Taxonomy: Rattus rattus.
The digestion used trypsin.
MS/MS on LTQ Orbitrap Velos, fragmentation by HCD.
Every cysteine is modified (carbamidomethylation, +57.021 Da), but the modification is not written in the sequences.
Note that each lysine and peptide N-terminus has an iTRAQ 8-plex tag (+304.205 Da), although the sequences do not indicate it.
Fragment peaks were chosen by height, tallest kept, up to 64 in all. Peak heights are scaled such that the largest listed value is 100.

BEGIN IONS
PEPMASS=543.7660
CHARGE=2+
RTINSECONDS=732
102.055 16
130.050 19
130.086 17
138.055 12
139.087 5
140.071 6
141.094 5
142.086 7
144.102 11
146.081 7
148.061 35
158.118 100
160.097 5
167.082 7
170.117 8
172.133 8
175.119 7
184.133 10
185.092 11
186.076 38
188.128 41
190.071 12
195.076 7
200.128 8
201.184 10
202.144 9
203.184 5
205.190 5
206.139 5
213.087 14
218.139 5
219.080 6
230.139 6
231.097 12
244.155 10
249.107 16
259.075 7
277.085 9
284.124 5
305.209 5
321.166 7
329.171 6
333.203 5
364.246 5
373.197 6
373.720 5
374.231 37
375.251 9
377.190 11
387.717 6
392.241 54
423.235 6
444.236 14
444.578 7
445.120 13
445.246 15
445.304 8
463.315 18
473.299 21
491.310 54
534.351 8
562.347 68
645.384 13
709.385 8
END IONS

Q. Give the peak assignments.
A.
148.061,y1
249.107,y2
392.241,b1
491.310,b2
562.347,b3
709.385,b4
130.050,y1-H2O
231.097,y2-H2O
473.299,b2-H2O
645.384,b4-CH4SO
364.246,a1
463.315,a2
534.351,a3
102.055,imm. E
305.209,whole tag

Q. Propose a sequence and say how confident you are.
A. SVAM[+15.9949]ETE
Confidence: 99%
Lower-ranked matches: nothing close